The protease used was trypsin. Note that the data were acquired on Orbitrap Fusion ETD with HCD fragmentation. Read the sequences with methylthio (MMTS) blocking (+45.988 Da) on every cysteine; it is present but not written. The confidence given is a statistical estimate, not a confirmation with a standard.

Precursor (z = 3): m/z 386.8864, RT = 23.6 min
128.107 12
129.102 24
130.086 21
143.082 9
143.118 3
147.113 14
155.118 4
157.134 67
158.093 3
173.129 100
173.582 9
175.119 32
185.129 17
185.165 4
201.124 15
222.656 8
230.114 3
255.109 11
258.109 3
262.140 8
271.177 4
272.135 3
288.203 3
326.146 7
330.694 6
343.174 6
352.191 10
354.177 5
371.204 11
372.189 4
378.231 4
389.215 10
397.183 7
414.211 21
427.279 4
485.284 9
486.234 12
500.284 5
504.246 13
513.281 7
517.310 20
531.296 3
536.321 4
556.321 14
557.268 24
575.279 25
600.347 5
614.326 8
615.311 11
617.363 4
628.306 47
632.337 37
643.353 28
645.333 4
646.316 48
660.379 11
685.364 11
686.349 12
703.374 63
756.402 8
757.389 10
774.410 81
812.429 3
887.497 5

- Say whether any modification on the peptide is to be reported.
  No modifications to list.

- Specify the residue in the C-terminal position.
  Lysine (K).

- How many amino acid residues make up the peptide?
  11 residues in total.

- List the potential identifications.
  TVAIAADRVDK
ID confidence: very high, 99%
Next best: none

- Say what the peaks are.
  129.102 is y1-H2O, 130.086 is y1-NH3, 143.082 is int. AA, 147.113 is y1, 157.134 is int. AI-CO, 173.129 is a2, 185.129 is int. AI, 201.124 is b2, 258.109 is int. AAD, 262.140 is y2, 272.135 is int. DR, 343.174 is int. ADR, 352.191 is y6^2, 371.204 is int. DRV, 414.211 is int. AADR, 486.234 is int. DRVD, 500.284 is y4-NH3, 517.310 is y4, 614.326 is y5-H2O, 615.311 is y5-NH3, 632.337 is y5, 685.364 is y6-H2O, 686.349 is y6-NH3, 703.374 is y6, 756.402 is y7-H2O, 757.389 is y7-NH3, 774.410 is y7, 887.497 is y8

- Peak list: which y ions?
  y1, y2, y4, y5, y6, y7 and y8.

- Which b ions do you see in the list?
  b2.

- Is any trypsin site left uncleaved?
  The chain stayed uncut after R8, which makes 1.

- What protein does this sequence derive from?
  Odorant-binding protein 1a (Obp1a, Q9D3H2), residues 24 to 34; it is shared, with other genes numbering 1.